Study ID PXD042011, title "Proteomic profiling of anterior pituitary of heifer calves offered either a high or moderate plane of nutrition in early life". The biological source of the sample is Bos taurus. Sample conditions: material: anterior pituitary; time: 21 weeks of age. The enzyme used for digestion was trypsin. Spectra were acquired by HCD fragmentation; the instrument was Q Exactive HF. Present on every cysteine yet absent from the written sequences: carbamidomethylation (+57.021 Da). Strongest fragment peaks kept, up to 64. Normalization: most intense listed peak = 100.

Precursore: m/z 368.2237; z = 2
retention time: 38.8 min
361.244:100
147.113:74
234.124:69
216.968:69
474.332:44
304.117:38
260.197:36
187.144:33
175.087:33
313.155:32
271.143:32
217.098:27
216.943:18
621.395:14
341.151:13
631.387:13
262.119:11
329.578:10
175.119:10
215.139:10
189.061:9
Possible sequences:
1) GFGLTLK 85%
2) GGFLTLK 5%
Mods: none; Elemental formula: C35H58N8O9; Monoisotopic mass: 734.4327 Da; Precursor mass error: +0.2 ppm; Precursor neutral mass: 734.433 Da
Peak identities (best match): 361.244 = y3 | 147.113 = y1 | 234.124 = a3 | 474.332 = y4 | 260.197 = y2 | 187.144 = int(LT-28) | 262.119 = b3 | 215.139 = int(LT)